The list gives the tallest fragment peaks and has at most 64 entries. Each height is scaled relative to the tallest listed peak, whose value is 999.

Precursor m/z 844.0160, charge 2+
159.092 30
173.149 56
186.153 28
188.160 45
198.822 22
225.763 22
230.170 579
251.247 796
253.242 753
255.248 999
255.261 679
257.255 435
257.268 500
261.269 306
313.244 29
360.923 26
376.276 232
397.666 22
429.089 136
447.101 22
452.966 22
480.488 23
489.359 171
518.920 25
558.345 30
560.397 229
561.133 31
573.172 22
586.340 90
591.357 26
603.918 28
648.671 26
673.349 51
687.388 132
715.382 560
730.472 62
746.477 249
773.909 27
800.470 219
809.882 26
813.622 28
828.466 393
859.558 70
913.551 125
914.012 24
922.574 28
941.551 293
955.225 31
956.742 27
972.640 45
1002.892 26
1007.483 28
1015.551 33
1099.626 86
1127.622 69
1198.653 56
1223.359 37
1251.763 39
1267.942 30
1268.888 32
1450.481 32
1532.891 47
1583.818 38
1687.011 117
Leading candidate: [Acetyl]-ADK[TMT6plex]ELIWALK[TMT6plex] [confident, 99%]
Modifications: acetylation on the N-terminus, a TMT 6/10/11-plex tag on K3 and a TMT 6/10/11-plex tag on K10 | Chemical formula: C74[13C]8H133N15[15N]2O20 | Theoretical neutral mass: 1686.0122 Da | Explained intensity: 38% | Bond coverage: 7 of 9 | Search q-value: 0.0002 | Protein match: Uncharacterized protein (A0A3Q2DL12) | Location: 2-11 | Organism: Cyprinodon variegatus | Neutral mass: 1686.017 Da | Residues whose order the peaks leave open: A1-K3
Assigned peaks:
230.170  whole tag
715.382  b4
828.466  b5
941.551  b6
746.477  y4
376.276  y1
560.397  y3
800.470  a5
489.359  y2
687.388  a4
913.551  a6
1687.011  p
586.340  b3
859.558  y5
1127.622  b7
972.640  y6
159.092  W immonium
558.345  a3

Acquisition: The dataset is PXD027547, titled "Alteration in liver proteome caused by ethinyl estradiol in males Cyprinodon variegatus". The sample was taken from Cyprinodon variegatus. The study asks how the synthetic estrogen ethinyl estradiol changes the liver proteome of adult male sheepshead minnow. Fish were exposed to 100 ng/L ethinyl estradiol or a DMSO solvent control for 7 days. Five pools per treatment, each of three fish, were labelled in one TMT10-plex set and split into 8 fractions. Sample conditions: run type: fraction series; material: liver; sex: male; TMT mix: 5 ethinyl estradiol 100 ng/L pools and 5 solvent control (DMSO) pools; time: 7 days exposure. Protease for the digest: trypsin. Tandem mass spectra were obtained on LTQ Orbitrap Elite.